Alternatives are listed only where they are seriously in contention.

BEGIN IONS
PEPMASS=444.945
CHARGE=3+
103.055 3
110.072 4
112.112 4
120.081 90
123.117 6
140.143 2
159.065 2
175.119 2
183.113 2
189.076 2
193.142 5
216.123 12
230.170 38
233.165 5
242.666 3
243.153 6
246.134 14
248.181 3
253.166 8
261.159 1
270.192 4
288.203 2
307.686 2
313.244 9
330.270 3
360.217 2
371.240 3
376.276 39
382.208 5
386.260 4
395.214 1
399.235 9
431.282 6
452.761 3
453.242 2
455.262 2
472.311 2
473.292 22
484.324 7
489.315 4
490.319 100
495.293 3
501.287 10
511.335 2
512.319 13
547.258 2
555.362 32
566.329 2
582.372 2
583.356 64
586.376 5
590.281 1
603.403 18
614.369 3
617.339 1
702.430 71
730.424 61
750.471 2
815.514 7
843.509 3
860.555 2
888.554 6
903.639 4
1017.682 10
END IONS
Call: IRELAFLNK(+229.16) - almost certain, 99%
Modifications: a TMT 6/10/11-plex tag on K9; Monoisotopic mass: 1331.8128 Da; Observed mass: 1331.813 Da; Stretches of unproven order: I1-R2
Marked peaks: 376.276 is y1; 490.319 is y2; 603.403 is y3; 750.471 is y4; 270.192 is b2; 399.235 is b3; 512.319 is b4; 583.356 is b5; 730.424 is b6; 843.509 is b7; 472.311 is y2-H2O; 473.292 is y2-NH3; 586.376 is y3-NH3; 253.166 is b2-NH3; 382.208 is b3-NH3; 495.293 is b4-NH3; 566.329 is b5-NH3; 371.240 is a3; 484.324 is a4; 555.362 is a5; 702.430 is a6; 815.514 is a7; 233.165 is int. FL-CO; 261.159 is int. FL; 120.081 is Imm-F; 230.170 is cleaved tag

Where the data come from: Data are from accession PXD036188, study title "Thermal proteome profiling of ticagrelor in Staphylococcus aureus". Source species: Staphylococcus aureus. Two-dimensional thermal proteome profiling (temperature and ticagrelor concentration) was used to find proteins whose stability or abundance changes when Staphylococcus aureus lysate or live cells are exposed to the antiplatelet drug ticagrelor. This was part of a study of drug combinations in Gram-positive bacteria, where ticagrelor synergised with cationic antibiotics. Sample details: tmt mix: ticagrelor doses and temperatures (2D thermal proteome profiling). The sample was digested using trypsin. What were the spectra measured on? Q Exactive.